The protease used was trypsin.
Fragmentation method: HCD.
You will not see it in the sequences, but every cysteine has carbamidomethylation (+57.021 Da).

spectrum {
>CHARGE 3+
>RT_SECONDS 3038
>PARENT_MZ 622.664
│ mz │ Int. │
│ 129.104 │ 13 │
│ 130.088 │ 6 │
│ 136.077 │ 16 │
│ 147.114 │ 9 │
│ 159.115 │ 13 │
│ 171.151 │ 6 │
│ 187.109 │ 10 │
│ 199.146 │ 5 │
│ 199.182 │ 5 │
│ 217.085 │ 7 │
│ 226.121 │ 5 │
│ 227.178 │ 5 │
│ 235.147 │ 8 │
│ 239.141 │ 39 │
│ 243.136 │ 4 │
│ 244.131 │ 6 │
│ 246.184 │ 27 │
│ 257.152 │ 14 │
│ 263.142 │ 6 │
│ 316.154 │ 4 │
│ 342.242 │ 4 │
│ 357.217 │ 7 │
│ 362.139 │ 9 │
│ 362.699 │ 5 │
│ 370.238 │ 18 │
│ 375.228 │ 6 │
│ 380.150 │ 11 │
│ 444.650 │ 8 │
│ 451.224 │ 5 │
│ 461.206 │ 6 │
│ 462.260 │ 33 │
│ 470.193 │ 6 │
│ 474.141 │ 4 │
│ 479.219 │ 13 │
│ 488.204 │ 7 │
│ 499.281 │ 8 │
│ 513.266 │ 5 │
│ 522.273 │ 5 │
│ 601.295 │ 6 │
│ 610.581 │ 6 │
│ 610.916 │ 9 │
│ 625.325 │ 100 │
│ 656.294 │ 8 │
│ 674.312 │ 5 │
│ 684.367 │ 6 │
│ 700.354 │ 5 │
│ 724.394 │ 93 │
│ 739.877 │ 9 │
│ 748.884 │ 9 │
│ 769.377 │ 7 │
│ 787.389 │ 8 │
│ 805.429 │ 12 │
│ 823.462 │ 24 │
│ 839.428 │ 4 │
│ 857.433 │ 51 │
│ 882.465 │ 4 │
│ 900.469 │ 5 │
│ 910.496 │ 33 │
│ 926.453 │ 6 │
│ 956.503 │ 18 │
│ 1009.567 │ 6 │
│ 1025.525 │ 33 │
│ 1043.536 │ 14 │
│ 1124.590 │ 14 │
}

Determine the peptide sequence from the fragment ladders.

With m/z 622.664 and charge 3+, the precursor has a neutral mass of 1864.970 Da.

The y series is read from the C-terminus and starts from water plus a proton (19.018):
y1 147.114: +128.096 = K
y2 246.184: +99.070 = V
y3 375.228: +129.044 = E
y4 462.260: +87.032 = S
y5 625.325: +163.065 = Y
y6 724.394: +99.069 = V
y7 823.462: +99.068 = V
y8 910.496: +87.034 = S
y9 1009.567: +99.071 = V
y10 1124.590: +115.023 = D
Step from the last y ion to MH+: 741.39 = a gap, not read here

b-ion ladder, read starting at the N-terminus, from a single proton (1.007):
b2 257.152: +256.145 = a gap (could be K + Q, in either order)
b3 370.238: +113.086 = L/I
b4 499.281: +129.043 = E
b? 857.433: +358.152 = a gap, not read here
b? 956.503: +99.070 = V
b? 1043.536: +87.033 = S

From b 499.281, y 1124.590 and the neutral mass: 243.11 = a gap (could be D + K, or G + W, or R + S, in either order)

So far the sequence reads (256.145 Da)LE(243.11 Da)DVSVVYSEVK, with masses in place of the unread parts. Read L as L or I.

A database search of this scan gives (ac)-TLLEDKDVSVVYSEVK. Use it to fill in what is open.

Gap 256.145 -> (ac)-TL (256.142)
Gap 243.11 -> DK (243.122)
Peptide mass: 1864.967 Da (calculated).

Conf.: firm, 99%
Fragment ions:
- y1-H2O+, 129.104
- y1-NH3+, 130.088
- immonium Y, 136.077
- y1+, 147.114
- internal-VS-CO, 159.115
- internal-VV-CO, 171.151
- internal-VS, 187.109
- internal-VV, 199.146
- internal-LL-CO, 199.182
- internal-SE, 217.085
- internal-LL, 227.178
- internal-VY-CO, 235.147
- b2-H2O+, 239.141
- internal-LE, 243.136
- internal-DK, 244.131
- y2+, 246.184
- b2+, 257.152
- internal-VY, 263.142
- internal-SEV, 316.154
- a3+, 342.242
- y3-H2O+, 357.217
- internal-YSE-H2O, 362.139
- y6++, 362.699
- b3+, 370.238
- y3+, 375.228
- internal-YSE, 380.150
- y4+, 462.260
- internal-VYSE, 479.219
- internal-EDKD, 488.204
- b4+, 499.281
- b9-H2O++, 513.266
- b9++, 522.273
- y5+, 625.325
- y12++, 684.367
- y6+, 724.394
- y13-H2O++, 739.877
- y13++, 748.884
- y14++, 805.429
- y7+, 823.462
- b7-H2O+, 839.428
- b7+, 857.433
- y8+, 910.496
- b8+, 956.503
- y9+, 1009.567
- b9-H2O+, 1025.525
- b9+, 1043.536
- y10+, 1124.590